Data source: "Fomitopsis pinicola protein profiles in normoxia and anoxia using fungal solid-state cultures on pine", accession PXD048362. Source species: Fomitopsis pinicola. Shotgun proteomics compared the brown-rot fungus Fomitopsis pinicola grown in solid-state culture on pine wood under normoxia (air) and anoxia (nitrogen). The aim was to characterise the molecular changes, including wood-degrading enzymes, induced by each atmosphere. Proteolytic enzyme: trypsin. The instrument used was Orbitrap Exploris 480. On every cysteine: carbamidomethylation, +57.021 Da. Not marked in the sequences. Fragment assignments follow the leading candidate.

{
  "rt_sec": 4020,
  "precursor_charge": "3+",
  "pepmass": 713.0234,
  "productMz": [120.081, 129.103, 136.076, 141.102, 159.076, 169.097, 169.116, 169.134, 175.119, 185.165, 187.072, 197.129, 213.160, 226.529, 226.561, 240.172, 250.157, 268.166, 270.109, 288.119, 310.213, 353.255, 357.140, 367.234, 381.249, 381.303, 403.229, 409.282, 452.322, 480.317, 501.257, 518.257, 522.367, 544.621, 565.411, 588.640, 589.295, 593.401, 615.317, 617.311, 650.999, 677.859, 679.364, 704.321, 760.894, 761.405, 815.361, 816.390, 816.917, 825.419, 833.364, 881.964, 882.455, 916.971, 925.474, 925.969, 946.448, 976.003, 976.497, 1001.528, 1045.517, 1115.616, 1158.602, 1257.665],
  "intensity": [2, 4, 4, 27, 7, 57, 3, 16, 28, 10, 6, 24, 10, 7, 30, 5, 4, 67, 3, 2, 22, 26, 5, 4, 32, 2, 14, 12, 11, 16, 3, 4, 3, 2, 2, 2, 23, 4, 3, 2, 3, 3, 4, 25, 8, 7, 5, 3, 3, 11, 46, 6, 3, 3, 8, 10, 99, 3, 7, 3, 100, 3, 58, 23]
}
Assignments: 175.12: y1+ +R; 1001.53: y8+; 501.26: y8++; 615.32: y10++ +LD; 679.36: y11++ +K; 760.89: y12++ +Y; 825.42: y13++ +E; 881.96: y14++ +L; 925.47: y15++ +S; 976.00: y16++ +T; 651.00: y16+++; 187.07: b2+ +DA; 288.12: b3+ +T; 816.92: y13-NH3++; 916.97: y15-NH3++; 270.11: b3-H2O+; 357.14: b4-H2O+; 159.08: a2+; 120.08: F immonium; 136.08: Y immonium; 925.97: y15++ iso1; 976.50: y16++ iso1
Ranking:
* DATSLEYKLDSFSSVYRR (prob. 0.90)
PTMs: none
Monoisotopic mass: 2136.0487 Da
Precursor error: -0.2 ppm
Precursor neutral mass: 2136.048 Da
Order not fixed by the main ion series: D1-A2, L9-D10, S11-R17